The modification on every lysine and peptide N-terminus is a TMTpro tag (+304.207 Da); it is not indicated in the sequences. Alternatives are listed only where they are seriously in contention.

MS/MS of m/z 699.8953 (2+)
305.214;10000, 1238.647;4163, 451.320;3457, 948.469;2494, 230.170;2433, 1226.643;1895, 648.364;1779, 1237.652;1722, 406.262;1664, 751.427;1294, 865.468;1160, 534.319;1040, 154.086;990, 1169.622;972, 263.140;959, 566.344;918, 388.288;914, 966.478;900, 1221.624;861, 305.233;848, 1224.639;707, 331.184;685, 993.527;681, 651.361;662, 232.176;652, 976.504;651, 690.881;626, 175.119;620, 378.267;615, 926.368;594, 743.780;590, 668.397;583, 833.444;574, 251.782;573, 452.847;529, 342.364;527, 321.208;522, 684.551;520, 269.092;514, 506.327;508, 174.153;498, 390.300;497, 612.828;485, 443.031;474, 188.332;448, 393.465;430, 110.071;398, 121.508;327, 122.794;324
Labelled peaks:
305.214: cleaved tag
451.320: y1
948.469: b6
648.364: b3
406.262: b1
751.427: y4
865.468: y5
534.319: b2
566.344: y2
993.527: y6
976.504: y6-NH3
378.267: a1
833.444: b5
506.327: a2
Rank 1: TQNGQDK
Confidence in the match: secure
Alternatives: n/a
Theoretical neutral mass: 1397.7760 Da
Precursor error: +0.0 ppm
Bond coverage: 5 of 6
Source protein: Activity-dependent neuroprotector homeobox protein (Adnp, Q9Z103)
Residues: 692-698
Species: Mus musculus
Neutral mass: 1397.776 Da
Residues the ladder does not order: G4-Q5

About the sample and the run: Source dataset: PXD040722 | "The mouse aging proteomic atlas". This one is from Mus musculus. Proteomic atlas of aging across eight mouse tissues (aorta, brain, heart, kidney, liver, lung, gastrocnemius muscle, abdominal skin) from male mice aged 6, 15, 24 and 30 months, with 4 biological replicates per age. Whole-tissue lysates and, for five tissues, a low-soluble protein-enriched fraction were analysed with TMT16plex labelling, so each multiplexed run combines all ages. Protease for the digest: trypsin. These spectra were measured on Orbitrap Fusion Lumos.